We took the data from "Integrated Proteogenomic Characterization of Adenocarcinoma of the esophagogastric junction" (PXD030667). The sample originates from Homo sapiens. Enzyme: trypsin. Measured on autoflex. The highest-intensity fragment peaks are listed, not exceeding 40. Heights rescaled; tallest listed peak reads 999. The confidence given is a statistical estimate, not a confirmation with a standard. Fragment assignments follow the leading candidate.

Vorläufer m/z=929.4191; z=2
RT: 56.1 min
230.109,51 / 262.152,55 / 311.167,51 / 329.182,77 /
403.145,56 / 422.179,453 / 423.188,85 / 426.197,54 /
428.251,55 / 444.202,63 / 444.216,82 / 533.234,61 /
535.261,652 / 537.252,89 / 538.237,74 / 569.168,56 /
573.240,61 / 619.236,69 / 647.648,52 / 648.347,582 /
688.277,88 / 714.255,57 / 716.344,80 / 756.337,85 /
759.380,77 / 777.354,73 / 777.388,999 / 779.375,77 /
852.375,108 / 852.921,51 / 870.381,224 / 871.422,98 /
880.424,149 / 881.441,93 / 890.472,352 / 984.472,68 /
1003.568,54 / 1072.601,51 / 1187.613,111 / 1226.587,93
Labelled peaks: y2 at 262.152, b4-H2O at 311.167, b4 at 329.182, internal-GTDE at 403.145, y3 at 422.179, b5-H2O at 426.197, b5 at 444.202, y4 at 535.261, b6 at 573.240, y5 at 648.347, b7 at 688.277, y12-H3PO4^2+ at 716.344, y12-H2O^2+ at 756.337, y6-H2O at 759.380, y6 at 777.388, b9-H3PO4 at 870.381, prec-H3PO4^2+ at 880.424, y7 at 890.472, y8 at 1003.568, y9-H3PO4 at 1072.601, y10-H3PO4 at 1187.613
Proposed peptide: GLGTDEDS[Phospho]LIEIIC[Carbamidomethyl]SR, probability 0.99
Formula: C73H125N20O32PS
Mass error: +0.5 ppm
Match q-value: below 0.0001
Observed mass: 1856.824 Da